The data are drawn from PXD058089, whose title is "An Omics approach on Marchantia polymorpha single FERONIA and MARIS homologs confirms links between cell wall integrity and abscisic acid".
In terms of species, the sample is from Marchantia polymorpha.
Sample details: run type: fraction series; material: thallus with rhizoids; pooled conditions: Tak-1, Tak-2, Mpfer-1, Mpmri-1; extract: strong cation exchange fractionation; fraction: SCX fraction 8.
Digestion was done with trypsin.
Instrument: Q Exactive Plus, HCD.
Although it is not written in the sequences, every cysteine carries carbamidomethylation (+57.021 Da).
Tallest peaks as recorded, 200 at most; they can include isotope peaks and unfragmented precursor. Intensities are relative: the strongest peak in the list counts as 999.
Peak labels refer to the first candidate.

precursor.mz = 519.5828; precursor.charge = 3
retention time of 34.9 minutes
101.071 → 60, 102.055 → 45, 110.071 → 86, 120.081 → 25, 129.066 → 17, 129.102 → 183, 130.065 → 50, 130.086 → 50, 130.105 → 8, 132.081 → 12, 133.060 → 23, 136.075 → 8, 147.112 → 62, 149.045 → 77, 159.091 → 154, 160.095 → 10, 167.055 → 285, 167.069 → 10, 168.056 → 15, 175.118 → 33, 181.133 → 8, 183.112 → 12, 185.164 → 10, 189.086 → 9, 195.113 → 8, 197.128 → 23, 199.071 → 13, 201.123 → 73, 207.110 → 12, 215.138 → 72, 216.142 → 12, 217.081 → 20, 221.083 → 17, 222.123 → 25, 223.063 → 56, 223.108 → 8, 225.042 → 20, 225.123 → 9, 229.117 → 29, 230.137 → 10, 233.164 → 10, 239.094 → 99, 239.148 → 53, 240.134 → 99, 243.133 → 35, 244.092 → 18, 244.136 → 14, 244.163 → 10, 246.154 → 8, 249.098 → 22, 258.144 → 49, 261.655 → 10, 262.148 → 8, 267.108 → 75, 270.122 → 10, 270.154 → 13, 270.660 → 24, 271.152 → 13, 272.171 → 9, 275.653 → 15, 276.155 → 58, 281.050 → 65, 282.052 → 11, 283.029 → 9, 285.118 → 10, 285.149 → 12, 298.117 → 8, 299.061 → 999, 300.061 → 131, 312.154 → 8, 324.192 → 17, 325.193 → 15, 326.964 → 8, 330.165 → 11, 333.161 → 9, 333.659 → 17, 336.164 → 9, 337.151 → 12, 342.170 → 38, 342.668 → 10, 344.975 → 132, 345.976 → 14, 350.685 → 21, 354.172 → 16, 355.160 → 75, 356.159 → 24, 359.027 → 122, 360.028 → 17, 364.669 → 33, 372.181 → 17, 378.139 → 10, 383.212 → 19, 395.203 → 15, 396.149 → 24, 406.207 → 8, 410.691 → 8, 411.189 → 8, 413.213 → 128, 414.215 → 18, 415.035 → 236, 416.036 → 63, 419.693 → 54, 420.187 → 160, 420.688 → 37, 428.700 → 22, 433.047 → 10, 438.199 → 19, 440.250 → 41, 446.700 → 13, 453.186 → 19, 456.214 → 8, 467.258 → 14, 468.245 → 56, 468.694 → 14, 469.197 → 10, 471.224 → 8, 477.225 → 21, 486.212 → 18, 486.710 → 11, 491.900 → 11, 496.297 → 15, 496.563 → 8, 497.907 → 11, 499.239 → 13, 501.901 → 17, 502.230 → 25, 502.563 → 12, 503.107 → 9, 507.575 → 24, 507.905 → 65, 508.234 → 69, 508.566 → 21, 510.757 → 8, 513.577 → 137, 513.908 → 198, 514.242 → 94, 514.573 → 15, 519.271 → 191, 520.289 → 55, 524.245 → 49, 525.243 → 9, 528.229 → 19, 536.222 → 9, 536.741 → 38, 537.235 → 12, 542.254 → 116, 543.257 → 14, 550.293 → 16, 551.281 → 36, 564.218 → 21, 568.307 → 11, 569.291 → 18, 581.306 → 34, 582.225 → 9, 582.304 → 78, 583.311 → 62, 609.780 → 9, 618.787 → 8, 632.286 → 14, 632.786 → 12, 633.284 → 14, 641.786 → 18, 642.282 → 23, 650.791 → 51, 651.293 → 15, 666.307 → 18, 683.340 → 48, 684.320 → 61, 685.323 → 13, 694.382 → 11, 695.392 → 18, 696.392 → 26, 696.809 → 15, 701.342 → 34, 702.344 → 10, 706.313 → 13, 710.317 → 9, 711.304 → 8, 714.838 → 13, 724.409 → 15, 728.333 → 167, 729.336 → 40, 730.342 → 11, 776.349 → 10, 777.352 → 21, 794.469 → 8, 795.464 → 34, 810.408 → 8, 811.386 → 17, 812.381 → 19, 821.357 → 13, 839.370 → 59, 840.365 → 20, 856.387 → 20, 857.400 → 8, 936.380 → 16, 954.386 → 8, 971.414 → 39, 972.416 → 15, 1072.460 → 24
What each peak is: y1 +K = 147.112; y2 +E = 276.155; y3 +H = 413.213; y3++ = 207.110; y4 +E = 542.254; y5 +W = 728.333; y5++ = 364.669; y6 +Q = 856.387; y6++ = 428.700; y7 +D = 971.414; y7++ = 486.212; y8 +T = 1072.460; y8++ = 536.741; y10++ +DL = 650.791; y11++ +K = 714.838; b3 +QKD = 372.181; b6 +LTD = 701.342; y1-H2O = 129.102; y1-NH3 = 130.086; y2-H2O = 258.144; y3-H2O = 395.203; y4-H2O = 524.245; y5-H2O = 710.317; y5-NH3 = 711.304; y5-NH3++ = 356.159; y6-NH3 = 839.370; y6-H2O++ = 419.693; y6-NH3++ = 420.187; y7-NH3 = 954.386; y8-NH3++ = 528.229; y10-H2O++ = 641.786; y10-NH3++ = 642.282; b2-H2O = 239.148; b2-NH3 = 240.134; b2-H2O++ = 120.081; b3-H2O = 354.172; b3-NH3 = 355.160; b4-H2O = 467.258; b4-NH3 = 468.245; b5-H2O = 568.307; b5-NH3 = 569.291; b5-NH3++ = 285.149; b6-H2O = 683.340; b6-NH3 = 684.320; b6-H2O++ = 342.170; b7-H2O = 811.386; b7-NH3 = 812.381; b8-H2O++ = 499.239; b10-H2O++ = 632.286; b11-H2O++ = 696.809; a1 = 101.071; precursor-H2O+++ = 513.577; precursor-NH3+++ = 513.908; int. TD-CO = 189.086; int. LT-H2O = 197.128; int. TD-H2O = 199.071; int. DL-CO = 201.123; int. LT = 215.138; int. TD = 217.081; int. DL = 229.117; int. DQ = 244.092; int. EH-H2O = 249.098; int. EH = 267.108; int. DLT-H2O = 312.154; int. DLT = 330.165; int. EHE-H2O = 378.139; int. EHE = 396.149; int. WEH = 453.186; int. WEHE = 582.225; Imm-E = 102.055; Imm-H = 110.071; Imm-W = 159.091; y1-H2O iso1 = 130.105; Imm-W iso1 = 160.095; int. LT iso1 = 216.142; y3 iso1 = 414.215; y6-NH3++ iso1 = 420.688; y7++ iso1 = 486.710; precursor-NH3+++ iso1 = 514.242; precursor-NH3+++ iso2 = 514.573; y4-H2O iso1 = 525.243; y4 iso1 = 543.257; b10-H2O++ iso1 = 632.786; b10-H2O++ iso2 = 633.284; y10++ iso1 = 651.293; b6-NH3 iso1 = 685.323; b6 iso1 = 702.344; y5 iso1 = 729.336; y5 iso2 = 730.342; y7 iso1 = 972.416
Match: QKDLTDQWEHEK [almost certain]
PTMs: none
Elemental formula: C67H101N19O24
Calculated mass: 1555.7267 Da
Mass error: -0.1 ppm
Backbone bonds with an ion: 11 of 11
Protein: Clp R domain-containing protein (AXG93_2528s1600, A0A176WPN8)
Location: 561-572
Measured neutral mass: 1555.727 Da
Stretches of unproven order: none